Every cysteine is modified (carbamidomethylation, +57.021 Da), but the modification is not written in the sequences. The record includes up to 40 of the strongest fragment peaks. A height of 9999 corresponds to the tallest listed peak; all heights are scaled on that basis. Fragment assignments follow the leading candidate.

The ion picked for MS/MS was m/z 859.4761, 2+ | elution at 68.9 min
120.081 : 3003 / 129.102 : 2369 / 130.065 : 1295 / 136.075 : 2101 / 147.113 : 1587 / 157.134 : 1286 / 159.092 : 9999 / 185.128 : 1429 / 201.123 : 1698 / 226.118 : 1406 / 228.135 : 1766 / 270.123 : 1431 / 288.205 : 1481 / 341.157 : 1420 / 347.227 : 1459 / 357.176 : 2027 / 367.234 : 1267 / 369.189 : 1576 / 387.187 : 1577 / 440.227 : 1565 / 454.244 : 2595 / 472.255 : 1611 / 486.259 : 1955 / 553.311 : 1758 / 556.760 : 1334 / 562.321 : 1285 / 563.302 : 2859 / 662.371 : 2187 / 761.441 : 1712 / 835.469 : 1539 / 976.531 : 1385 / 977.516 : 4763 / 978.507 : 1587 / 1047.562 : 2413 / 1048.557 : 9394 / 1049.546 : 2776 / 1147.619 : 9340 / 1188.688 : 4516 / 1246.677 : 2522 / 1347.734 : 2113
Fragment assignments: 147.113 -> y1 +K | 347.227 -> y3 +SL | 563.302 -> y5 +TN[Deamidated] | 662.371 -> y6 +V | 761.441 -> y7 +V | 977.516 -> y9 +SE | 1048.557 -> y10 +A | 1147.619 -> y11 +V | 1246.677 -> y12 +V | 1347.734 -> y13 +T | 185.128 -> b2 +LA | 472.255 -> b4 +WT | 129.102 -> y1-H2O | 454.244 -> b4-H2O | 553.311 -> b5-H2O | 157.134 -> a2 | 201.123 -> int TV | 387.187 -> int VASE | 159.092 -> immonium W
Peptide matches: {"LAWTVVASEVVTN[Deamidated]SLK": "fairly confident, 95%"}
Elemental formula: C78H128N18O25 | Calculated monoisotopic mass: 1716.9298 Da | Matched intensity: 61% | Bonds covered: 11 of 15 | Source protein: Titin (Ttn, A2ASS6) | Protein positions: 25553-25568 | Precursor neutral mass: 1716.938 Da | Order taken from the database: L1-A2, S8-E9, T12-N13, S14-L15

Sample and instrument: Species sampled: Mus musculus. The sample: material: heart. The proteins underwent trypsin digestion. Recorded on Q Exactive.